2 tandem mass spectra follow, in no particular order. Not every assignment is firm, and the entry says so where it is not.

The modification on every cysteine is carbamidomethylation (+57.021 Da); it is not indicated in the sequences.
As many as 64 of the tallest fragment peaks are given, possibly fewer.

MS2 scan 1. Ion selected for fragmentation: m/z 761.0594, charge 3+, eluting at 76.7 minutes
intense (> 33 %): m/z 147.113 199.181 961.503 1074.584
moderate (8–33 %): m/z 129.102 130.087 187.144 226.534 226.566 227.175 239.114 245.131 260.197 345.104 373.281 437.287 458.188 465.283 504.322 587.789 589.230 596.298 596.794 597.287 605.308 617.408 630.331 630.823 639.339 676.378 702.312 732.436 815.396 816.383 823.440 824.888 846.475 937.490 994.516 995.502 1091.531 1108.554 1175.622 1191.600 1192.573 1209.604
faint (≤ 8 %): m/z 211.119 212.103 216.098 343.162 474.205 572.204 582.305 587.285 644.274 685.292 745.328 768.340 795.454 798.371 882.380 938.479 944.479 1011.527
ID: DLVEMVEKM[Oxidation]ESIVEKINEK selected as M+2, low, 50%
Peak annotations:
147.113 → y1
816.383 → b7
944.479 → b8
824.888 → b14^2+
129.102 → y1-H2O
130.087 → y1-NH3
798.371 → b7-H2O

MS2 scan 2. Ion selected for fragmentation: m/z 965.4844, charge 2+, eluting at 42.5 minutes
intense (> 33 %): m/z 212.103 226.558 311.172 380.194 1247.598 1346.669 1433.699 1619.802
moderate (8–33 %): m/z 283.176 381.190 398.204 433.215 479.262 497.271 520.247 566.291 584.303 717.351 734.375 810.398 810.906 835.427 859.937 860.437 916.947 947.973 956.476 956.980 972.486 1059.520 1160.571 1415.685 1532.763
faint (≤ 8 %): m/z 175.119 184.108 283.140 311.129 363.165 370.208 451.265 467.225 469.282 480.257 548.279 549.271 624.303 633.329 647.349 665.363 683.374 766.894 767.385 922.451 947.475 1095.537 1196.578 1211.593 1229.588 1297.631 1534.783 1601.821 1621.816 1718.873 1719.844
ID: PNVSVSVSTSHTTISGGGSR, very high, 99%
Modified residues: none
Precursor error: -0.5 ppm
Protein match: Keratin, type II cytoskeletal 1 (KRT1, P04264)
Protein positions: 499-518
Peak annotations:
175.119 → y1
433.215 → y5
520.247 → y6
633.329 → y7
734.375 → y8
835.427 → y9
972.486 → y10
1059.520 → y11
1160.571 → y12
1247.598 → y13
624.303 → y13^2+
1346.669 → y14
1433.699 → y15
717.351 → y15^2+
1532.763 → y16
766.894 → y16^2+
1619.802 → y17
810.398 → y17^2+
1718.873 → y18
859.937 → y18^2+
212.103 → b2
311.172 → b3
398.204 → b4
497.271 → b5
584.303 → b6
683.374 → b7
1095.537 → b11
548.279 → b11^2+
1196.578 → b12
1297.631 → b13
1229.588 → y13-H2O
1415.685 → y15-H2O
380.194 → b4-H2O
479.262 → b5-H2O
566.291 → b6-H2O
665.363 → b7-H2O
184.108 → a2
283.176 → a3
370.208 → a4
956.476 → parent-H2O^2+
956.980 → parent-NH3^2+
810.906 → y17^2+ isotope
860.437 → y18^2+ isotope

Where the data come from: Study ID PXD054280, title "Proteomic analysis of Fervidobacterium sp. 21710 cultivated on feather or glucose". Proteins extracted by bead-beating, short SDS-PAGE migration, single band excised, cysteines alkylated, trypsin digestion; peptides analysed on Orbitrap Exploris 480 in data-dependent mode; spectral counting. Conditions of this sample: organism: Fervidobacterium sp; strain: DSM 21710; genome: CP126500. Proteolysis was carried out with trypsin. Measured on Orbitrap Exploris 480.